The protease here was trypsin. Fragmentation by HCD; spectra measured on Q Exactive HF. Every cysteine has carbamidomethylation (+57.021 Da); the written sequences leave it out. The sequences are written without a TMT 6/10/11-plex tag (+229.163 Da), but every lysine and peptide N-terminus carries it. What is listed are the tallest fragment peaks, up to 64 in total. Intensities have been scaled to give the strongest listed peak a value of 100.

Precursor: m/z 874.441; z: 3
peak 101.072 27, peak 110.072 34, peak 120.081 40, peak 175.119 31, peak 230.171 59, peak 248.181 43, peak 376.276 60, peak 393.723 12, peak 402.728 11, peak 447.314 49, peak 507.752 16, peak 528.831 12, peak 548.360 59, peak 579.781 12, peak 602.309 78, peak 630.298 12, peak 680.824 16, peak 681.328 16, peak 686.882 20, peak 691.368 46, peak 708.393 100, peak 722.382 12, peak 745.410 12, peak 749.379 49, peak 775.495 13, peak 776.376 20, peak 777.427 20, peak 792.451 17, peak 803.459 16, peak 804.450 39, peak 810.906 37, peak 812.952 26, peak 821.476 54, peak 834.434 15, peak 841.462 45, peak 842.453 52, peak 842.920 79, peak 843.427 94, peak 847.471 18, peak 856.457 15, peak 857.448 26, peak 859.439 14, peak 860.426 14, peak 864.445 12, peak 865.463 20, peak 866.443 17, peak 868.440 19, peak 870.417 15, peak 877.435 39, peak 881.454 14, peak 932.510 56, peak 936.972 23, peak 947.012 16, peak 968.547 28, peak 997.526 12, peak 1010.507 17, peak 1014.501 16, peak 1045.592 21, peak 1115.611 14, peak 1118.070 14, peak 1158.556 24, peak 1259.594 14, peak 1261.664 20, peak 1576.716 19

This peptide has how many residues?
Number of residues: 21.

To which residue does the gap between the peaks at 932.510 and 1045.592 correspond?
The two peaks differ by 113.082; this matches leucine or isoleucine (L/I), residue mass 113.084.

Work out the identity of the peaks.
y1 +R 175.119; y5 602.309; y6 +F 749.379; y7 +Q 877.435; y8 +H 1014.501; y8^2+ 507.752; y10 +GS 1158.556; y10^2+ 579.781; y11 +T 1259.594; y11^2+ 630.298; y12^2+ +T 680.824; y14 +TD 1576.716; b4 691.368; b5 +L 804.450; b6 +Q 932.510; b7 +I 1045.592; b9 +TD 1261.664; b15^2+ 936.972; b16^2+ +F 1010.507; precursor-H2O^3+ 868.440; imm Q 101.072; imm H 110.072; imm F 120.081; cleaved tag 230.171; y12^2+ iso1 681.328

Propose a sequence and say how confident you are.
SICTLQITDTTGSHQFPAMQR
Match probability: 99%
Other possibilities: none